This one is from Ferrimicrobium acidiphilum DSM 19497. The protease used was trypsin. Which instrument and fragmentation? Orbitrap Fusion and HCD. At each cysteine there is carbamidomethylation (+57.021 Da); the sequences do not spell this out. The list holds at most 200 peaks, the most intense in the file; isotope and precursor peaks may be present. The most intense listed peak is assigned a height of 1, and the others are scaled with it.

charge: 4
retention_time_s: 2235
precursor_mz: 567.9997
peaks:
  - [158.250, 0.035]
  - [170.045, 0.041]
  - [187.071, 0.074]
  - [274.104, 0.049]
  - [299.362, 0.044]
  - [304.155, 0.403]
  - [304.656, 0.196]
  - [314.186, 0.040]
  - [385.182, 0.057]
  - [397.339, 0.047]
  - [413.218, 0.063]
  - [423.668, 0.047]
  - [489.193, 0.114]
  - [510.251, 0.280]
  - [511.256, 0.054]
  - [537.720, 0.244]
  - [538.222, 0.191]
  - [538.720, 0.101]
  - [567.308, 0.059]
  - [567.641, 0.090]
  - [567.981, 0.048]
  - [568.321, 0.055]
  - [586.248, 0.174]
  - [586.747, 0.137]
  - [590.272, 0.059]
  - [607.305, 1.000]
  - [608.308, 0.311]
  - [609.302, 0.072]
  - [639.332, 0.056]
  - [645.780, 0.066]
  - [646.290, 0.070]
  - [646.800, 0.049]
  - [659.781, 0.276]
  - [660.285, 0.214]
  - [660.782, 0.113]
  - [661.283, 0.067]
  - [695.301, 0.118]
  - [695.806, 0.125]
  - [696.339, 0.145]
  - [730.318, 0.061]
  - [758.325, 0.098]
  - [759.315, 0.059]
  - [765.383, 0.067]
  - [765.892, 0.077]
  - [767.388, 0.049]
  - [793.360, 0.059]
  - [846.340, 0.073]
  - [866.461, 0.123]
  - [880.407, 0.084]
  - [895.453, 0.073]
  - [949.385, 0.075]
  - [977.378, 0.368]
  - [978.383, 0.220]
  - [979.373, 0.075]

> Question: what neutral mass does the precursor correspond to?
That works out to 2267.970 Da: (m/z − 1.00728) × 4.

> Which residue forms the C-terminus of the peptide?
It is arginine (R).

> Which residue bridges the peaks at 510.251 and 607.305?
Here the gap is 97.054, a match for proline (P) with its residue mass of 97.053.

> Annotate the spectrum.
- y4, 510.251
- y5 +P, 607.305
- y5²⁺, 304.155
- y7 +GE, 793.360
- y8 +S, 880.407
- b6, 846.340
- b6²⁺, 423.668
- b7 +M, 977.378
- b7²⁺, 489.193
- b8²⁺ +P, 537.720
- b9²⁺ +P, 586.248
- b10²⁺ +F, 659.781
- b11²⁺ +A, 695.301
- y5-NH3, 590.272
- b13-H2O²⁺, 758.325
- a7, 949.385
- internal-GE, 187.071
- internal-SGE, 274.104
- internal-PPFA, 413.218
- y5²⁺ iso1, 304.656
- y4 iso1, 511.256
- b8²⁺ iso1, 538.222
- b8²⁺ iso2, 538.720
- b9²⁺ iso1, 586.747
- y5 iso1, 608.308
- b10²⁺ iso1, 660.285
- b10²⁺ iso2, 660.782
- b10²⁺ iso3, 661.283
- b11²⁺ iso1, 695.806
- b7 iso1, 978.383

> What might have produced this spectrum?
YMHHYNMPPFASGEPGFMR
Probability: 0.99

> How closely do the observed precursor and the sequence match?
Computed m/z 567.9999, giving -0.3 ppm error.

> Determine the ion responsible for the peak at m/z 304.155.
That's y5²⁺ at m/z 304.155, in other words the last 5 residues (PGFMR), charge 2+.